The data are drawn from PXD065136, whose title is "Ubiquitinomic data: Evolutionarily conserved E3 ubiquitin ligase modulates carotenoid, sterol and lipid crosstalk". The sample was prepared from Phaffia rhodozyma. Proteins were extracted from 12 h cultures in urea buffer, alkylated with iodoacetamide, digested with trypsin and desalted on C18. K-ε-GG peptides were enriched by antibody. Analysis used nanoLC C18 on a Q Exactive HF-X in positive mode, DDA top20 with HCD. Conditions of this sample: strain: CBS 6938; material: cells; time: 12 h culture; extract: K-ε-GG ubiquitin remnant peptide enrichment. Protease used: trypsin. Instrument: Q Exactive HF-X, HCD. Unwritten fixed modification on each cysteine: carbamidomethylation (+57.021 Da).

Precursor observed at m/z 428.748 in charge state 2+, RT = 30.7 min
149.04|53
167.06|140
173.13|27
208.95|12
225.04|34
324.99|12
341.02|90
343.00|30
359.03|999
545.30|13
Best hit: TPIEIQR 0.60
Assigned peaks:
149.04|53 = ?
167.06|140 = ?
173.13|27 = ?
208.95|12 = ?
225.04|34 = ?
324.99|12 = ?
341.02|90 = ?
343.00|30 = ?
359.03|999 = ?
545.30|13 = y4+